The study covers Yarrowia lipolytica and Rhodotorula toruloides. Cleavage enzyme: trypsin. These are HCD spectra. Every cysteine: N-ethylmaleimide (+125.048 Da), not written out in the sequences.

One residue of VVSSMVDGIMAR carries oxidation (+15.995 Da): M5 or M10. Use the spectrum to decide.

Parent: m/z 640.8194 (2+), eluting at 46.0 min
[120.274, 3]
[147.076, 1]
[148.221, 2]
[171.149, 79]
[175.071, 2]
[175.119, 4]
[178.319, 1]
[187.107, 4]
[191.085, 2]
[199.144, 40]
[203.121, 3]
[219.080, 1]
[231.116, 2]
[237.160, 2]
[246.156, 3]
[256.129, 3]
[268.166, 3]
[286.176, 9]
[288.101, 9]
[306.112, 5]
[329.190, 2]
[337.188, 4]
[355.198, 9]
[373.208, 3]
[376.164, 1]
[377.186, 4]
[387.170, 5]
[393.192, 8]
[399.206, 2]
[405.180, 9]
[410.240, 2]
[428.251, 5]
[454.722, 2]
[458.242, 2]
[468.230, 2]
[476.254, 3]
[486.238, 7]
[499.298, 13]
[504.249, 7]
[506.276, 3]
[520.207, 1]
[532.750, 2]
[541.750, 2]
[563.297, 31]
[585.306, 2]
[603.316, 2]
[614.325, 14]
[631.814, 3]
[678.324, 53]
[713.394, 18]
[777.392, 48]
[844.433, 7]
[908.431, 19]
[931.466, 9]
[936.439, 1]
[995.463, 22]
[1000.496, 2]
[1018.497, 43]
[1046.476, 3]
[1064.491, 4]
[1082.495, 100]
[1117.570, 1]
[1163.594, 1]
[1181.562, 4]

The position is M10, as in VVSSMVDGIM[Oxidation]AR. What is seen for y5 at 563.297, y6 at 678.324 and y7 at 777.392 fits M10 and does not fit M5.

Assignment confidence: near certain, 99%
Peaks accounted for:
175.12	y1
246.16	y2
393.19	y3
506.28	y4
563.30	y5
678.32	y6
777.39	y7
908.43	y8
454.72	y8(2+)
995.46	y9
1082.50	y10
541.75	y10(2+)
1181.56	y11
199.14	b2
286.18	b3
373.21	b4
504.25	b5
603.32	b6
376.16	y3-NH3
499.30	y5-CH4SO
614.33	y6-CH4SO
713.39	y7-CH4SO
844.43	y8-CH4SO
931.47	y9-CH4SO
1018.50	y10-CH4SO
1064.49	y10-H2O
532.75	y10-H2O(2+)
1117.57	y11-CH4SO
268.17	b3-H2O
355.20	b4-H2O
486.24	b5-H2O
585.31	b6-H2O
171.15	a2
476.25	a5
631.81	precursor-H2O(2+)
147.08	internal SS-CO
175.07	internal SS
187.11	internal VS
191.09	internal SM-CO
203.12	internal MV-CO
219.08	internal SM
231.12	internal MV
288.10	internal SSM-H2O
306.11	internal SSM
405.18	internal VSSM